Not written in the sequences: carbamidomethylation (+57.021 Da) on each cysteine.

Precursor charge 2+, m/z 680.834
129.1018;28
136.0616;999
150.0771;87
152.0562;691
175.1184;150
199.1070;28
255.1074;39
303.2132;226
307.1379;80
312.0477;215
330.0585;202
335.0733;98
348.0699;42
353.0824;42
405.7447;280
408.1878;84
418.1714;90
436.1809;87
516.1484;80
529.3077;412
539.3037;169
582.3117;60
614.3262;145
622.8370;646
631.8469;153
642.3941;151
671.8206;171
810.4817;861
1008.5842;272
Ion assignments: y(1) (175.12) | internal PT (199.11) | b(3)-H3PO4 (255.11) | y(2) (303.21) | b(3)-H2O (335.07) | b(3) (353.08) | y(7)++ (405.74) | y(4) (529.31) | y(10)-H3PO4++ (539.30) | precursor-H3PO4++ (631.85) | y(5) (642.39) | y(7) (810.48) | y(9) (1008.58)
Putative peptide: QGS[Phospho]PTPALPEKR - very strong
Mods: phosphorylation on S3; Explained intensity: 44%; Backbone bonds with an ion: 6 of 11; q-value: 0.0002; Protein: Tensin-1 (TNS1, Q9HBL0); Protein positions: 1483-1494; Protein's organism: Homo sapiens; Residues the ladder does not order: Q1-S3, P4-T5, P6-A7, P9-E10

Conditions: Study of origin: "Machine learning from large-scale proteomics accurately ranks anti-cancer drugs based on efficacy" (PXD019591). Taxon: Homo sapiens. Recorded for this sample: material: cancer cell line. Proteolysis: trypsin. Source instrument: Q Exactive Plus.